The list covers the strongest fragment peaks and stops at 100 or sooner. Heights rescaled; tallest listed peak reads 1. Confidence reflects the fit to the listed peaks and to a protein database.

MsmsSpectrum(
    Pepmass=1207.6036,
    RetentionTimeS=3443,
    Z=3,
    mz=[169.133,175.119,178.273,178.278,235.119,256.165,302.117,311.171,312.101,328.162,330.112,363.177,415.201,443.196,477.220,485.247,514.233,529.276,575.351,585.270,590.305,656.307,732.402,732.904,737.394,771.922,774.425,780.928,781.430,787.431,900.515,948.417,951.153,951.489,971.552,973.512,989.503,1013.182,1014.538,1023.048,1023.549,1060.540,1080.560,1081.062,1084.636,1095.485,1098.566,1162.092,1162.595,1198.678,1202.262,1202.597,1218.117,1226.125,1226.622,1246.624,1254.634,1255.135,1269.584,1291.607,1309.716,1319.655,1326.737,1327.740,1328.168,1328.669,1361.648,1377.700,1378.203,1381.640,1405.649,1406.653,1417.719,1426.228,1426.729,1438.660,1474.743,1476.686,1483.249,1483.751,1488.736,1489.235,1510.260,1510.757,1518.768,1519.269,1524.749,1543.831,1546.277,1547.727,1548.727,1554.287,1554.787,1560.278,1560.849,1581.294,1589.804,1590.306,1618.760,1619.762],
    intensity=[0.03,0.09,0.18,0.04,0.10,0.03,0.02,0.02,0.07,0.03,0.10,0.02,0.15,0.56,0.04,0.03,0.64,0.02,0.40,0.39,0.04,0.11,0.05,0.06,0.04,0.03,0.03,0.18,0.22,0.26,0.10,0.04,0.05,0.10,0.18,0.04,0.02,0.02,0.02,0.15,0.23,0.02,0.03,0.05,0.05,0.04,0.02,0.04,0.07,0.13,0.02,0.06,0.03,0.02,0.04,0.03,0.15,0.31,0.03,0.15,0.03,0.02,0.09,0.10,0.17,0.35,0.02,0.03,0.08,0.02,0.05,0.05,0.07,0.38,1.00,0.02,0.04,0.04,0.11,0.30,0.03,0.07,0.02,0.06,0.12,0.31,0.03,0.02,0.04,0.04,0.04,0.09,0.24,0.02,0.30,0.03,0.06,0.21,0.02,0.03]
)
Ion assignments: {"y(25)²⁺ isotope": 1426.73, "b(5)": 514.23, "b(4)": 443.20, "y(5)": 575.35, "b(6)": 585.27, "y(25)²⁺": 1426.23, "y(23)²⁺ isotope": 1328.67, "y(27)²⁺ isotope": 1519.27, "y(22)²⁺ isotope": 1255.14, "y(26)²⁺ isotope": 1483.75, "y(14)": 1560.85, "y(7)": 787.43, "y(28)²⁺ isotope": 1554.79, "y(18)²⁺ isotope": 1023.55, "y(14)²⁺ isotope": 781.43, "y(29)²⁺ isotope": 1590.31, "y(14)²⁺": 780.93, "y(9)": 971.55, "y(23)²⁺": 1328.17, "a(4)": 415.20, "y(18)²⁺": 1023.05, "y(22)²⁺": 1254.63, "y(11)": 1198.68, "y(27)²⁺": 1518.77, "b(7)": 656.31, "y(26)²⁺": 1483.25, "b(3)": 330.11, "int PH": 235.12, "y(8)": 900.52, "y(12) isotope": 1327.74, "y(12)": 1326.74, "y(28)²⁺": 1554.29, "y(1)": 175.12, "y(24)²⁺ isotope": 1378.20, "y(20)²⁺ isotope": 1162.60, "y(25)-NH3²⁺": 1417.72, "b(3)-H2O": 312.10, "y(13)²⁺ isotope": 732.90, "y(27)-NH3²⁺ isotope": 1510.76, "y(29)²⁺": 1589.80, "y(19)²⁺ isotope": 1081.06, "y(10)": 1084.64, "y(13)²⁺": 732.40, "int PHQNI": 590.31, "y(20)²⁺": 1162.09, "y(26)-NH3²⁺": 1474.74, "y(21)²⁺ isotope": 1226.62, "y(17)²⁺": 973.51, "int PHQN": 477.22, "int AAAN": 328.16, "y(12)-NH3": 1309.72, "y(24)²⁺": 1377.70, "y(14)-H2O²⁺": 771.92, "int DVNR": 485.25, "y(19)²⁺": 1080.56, "y(29)-NH3²⁺": 1581.29, "int IAA": 256.17, "int PHQ": 363.18, "int NPV": 311.17, "y(23)-NH3²⁺": 1319.66, "y(27)-NH3²⁺": 1510.26, "y(18)-NH3²⁺": 1014.54, "y(21)²⁺": 1226.13, "y(14)-NH3": 1543.83, "int PVFGQ": 529.28, "a(3)": 302.12}
Best hit: C[Pyro-carbamidomethyl]SVIAAANPVFGQYDVNRDPHQNIALPDSLLSR
Reliability: 0.70
Runners-up: none close
Observed mass: 3619.789 Da

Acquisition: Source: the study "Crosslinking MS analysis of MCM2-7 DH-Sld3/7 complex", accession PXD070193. The sample is from Saccharomyces cerevisiae. Conditions of this sample: run type: fraction series; material: purified MCM2-7 double hexamer-Sld3/Sld7 protein complex; treatment: BS3 crosslinking; dose: 5 mM BS3; extract: tryptic peptides, size exclusion enriched crosslinked peptides; fraction: SEC fraction 5. The protein sample was treated with trypsin for digestion. Data acquired on Orbitrap Fusion Lumos.